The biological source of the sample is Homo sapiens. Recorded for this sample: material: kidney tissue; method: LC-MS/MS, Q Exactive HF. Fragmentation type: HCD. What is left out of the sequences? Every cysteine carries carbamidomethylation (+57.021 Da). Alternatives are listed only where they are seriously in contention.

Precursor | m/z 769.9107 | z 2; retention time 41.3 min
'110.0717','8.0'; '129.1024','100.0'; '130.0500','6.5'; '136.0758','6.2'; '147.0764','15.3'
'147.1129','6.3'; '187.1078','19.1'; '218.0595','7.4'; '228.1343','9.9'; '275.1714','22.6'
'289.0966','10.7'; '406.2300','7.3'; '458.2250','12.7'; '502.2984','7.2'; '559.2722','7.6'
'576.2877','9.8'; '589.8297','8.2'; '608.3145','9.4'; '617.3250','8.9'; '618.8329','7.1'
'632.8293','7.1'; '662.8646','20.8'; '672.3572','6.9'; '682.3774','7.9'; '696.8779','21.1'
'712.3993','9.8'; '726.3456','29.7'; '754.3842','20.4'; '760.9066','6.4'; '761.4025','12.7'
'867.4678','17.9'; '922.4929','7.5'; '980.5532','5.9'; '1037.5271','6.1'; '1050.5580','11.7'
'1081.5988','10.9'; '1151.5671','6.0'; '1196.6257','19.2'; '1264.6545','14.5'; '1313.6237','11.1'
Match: DVKDTILHDNLKQ, 99%
Chemical formula: C66H111N19O23
Theoretical neutral mass: 1537.8100 Da
Matched intensity: 59%
Cleavages seen: 12 of 12
Protein's organism: Homo sapiens
Measured neutral mass: 1537.807 Da
Peak assignments: {"275.1714": "y2+", "696.8779": "b12++", "662.8646": "y11++", "754.3842": "y6+", "1196.6257": "y10+", "187.1078": "a2+", "867.4678": "y7+", "147.0764": "y1+", "1264.6545": "b11+", "458.2250": "b4+", "761.4025": "parent-NH3++", "1081.5988": "y9+", "228.1343": "internal NL", "576.2877": "b10++", "712.3993": "y12++", "617.3250": "y5+", "110.0717": "imm H", "559.2722": "b5+", "922.4929": "b8+", "502.2984": "y4+", "632.8293": "b11++", "672.3572": "b6+", "130.0500": "y1-NH3+", "760.9066": "parent-H2O++", "1037.5271": "b9+", "1151.5671": "b10+", "980.5532": "y8+"}